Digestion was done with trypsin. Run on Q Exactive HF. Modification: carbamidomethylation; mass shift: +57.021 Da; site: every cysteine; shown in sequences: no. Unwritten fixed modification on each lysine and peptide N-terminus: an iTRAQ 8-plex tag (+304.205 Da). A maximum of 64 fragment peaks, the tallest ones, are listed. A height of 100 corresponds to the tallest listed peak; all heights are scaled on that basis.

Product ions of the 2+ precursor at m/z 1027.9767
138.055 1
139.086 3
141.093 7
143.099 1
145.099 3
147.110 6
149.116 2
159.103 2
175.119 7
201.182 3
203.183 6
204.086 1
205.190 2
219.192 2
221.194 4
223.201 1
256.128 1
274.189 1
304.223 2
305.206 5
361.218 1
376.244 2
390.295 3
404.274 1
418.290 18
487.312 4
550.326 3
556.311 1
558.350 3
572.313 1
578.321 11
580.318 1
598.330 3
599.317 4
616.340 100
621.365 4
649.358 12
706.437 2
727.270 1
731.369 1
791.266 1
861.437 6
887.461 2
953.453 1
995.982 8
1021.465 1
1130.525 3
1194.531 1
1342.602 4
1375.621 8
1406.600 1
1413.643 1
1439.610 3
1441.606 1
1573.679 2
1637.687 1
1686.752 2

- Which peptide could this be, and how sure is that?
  {"LCAPDCM[+15.9949]GVDPGTSVR": "99%"}

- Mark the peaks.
  y(1) 175.119; internal PGT 256.128; y(2) 274.189; y(3) 361.218; a(1) 390.295; b(1) 418.290; a(2) 550.326; b(2) 578.321; y(6)-H2O 598.330; y(6)-NH3 599.317; y(6) 616.340; a(3) 621.365; b(3) 649.358; y(7) 731.369; b(5) 861.437; y(9) 887.461; p-CH4SO++ 995.982; b(6) 1021.465; y(11)-CH4SO 1130.525; y(11) 1194.531; y(13)-CH4SO 1342.602; b(10)-CH4SO 1375.621; y(13) 1406.600; y(14)-CH4SO 1413.643; b(10) 1439.610; y(15)-CH4SO 1573.679; y(15) 1637.687

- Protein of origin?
  Chitin-binding type-2 domain-containing protein (C7M84_008580, A0A3R7PPG5), residues 22 to 37.

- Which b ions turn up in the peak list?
  b1, b2, b3, b5, b6 and b10.